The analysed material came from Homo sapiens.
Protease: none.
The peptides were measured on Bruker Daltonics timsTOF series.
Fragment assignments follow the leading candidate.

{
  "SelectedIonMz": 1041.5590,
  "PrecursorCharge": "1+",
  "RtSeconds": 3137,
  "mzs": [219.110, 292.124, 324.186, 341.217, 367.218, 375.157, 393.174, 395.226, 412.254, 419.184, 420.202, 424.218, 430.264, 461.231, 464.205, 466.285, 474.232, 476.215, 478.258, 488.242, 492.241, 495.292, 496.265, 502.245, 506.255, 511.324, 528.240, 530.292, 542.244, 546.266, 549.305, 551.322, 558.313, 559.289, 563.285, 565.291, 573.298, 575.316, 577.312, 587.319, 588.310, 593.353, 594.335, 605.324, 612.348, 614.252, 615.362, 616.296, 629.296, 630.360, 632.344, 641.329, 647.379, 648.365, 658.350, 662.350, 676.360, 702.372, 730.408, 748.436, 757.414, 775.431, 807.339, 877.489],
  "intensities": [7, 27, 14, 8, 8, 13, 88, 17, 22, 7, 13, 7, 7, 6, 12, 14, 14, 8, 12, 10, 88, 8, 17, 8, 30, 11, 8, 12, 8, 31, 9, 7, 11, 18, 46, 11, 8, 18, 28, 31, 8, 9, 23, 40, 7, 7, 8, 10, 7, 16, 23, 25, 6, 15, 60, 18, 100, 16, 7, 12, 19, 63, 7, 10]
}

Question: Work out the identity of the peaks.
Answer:
393.17 → b3
492.24 → b4
605.32 → b5
676.36 → b6
775.43 → b7
474.23 → b4-H2O
587.32 → b5-H2O
658.35 → b6-H2O
757.41 → b7-H2O
648.37 → a6
292.12 → int(YQ)
341.22 → int(QVL)
412.25 → int(QVLA)

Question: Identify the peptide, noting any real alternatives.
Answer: TYQVLAVTF (secure)

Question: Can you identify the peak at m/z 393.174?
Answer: The identity of the m/z 393.174 peak is b3: the first 3 residues (TYQ), charge 1+.

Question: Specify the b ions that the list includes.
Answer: b3, b4, b5, b6 and b7.

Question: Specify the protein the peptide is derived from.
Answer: U5 small nuclear ribonucleoprotein 40 kDa protein (SNRNP40, Q96DI7), residues 193 to 201.

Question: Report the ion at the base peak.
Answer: The ion at m/z 676.360 is b6, corresponding to the first 6 residues (TYQVLA), charge 1+.